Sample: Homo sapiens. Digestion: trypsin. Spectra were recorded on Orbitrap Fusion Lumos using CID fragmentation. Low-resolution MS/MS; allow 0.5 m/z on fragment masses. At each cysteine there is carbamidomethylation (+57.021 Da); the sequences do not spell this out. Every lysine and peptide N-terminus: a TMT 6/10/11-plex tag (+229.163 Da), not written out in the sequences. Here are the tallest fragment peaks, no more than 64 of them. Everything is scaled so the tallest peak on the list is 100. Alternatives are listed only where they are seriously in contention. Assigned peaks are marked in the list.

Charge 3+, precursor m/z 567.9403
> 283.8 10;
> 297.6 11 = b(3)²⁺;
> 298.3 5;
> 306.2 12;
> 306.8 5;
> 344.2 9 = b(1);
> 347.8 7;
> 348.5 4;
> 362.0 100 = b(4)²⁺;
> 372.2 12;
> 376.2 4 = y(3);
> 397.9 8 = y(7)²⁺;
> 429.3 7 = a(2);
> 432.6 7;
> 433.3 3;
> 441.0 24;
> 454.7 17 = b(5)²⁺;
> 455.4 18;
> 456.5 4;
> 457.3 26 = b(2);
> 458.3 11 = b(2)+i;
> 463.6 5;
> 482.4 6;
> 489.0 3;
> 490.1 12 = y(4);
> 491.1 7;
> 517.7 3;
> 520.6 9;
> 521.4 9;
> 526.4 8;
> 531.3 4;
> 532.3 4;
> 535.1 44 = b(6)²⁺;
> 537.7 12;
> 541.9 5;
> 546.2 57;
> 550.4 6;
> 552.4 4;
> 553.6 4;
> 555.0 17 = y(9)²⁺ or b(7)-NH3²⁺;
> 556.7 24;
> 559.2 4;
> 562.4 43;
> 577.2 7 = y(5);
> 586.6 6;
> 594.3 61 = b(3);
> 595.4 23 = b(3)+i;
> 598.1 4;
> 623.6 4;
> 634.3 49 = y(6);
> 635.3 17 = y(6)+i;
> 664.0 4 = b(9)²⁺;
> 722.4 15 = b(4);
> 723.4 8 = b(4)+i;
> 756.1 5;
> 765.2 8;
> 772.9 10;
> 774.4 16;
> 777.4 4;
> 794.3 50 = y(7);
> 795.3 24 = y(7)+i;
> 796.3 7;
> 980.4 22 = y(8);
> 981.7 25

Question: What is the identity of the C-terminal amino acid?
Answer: That is arginine (R).

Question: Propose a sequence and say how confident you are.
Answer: NIHQWCGSNSNR (prob. 99%)

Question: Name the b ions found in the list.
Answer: b1, b2, b3, b4, b5, b6 and b9.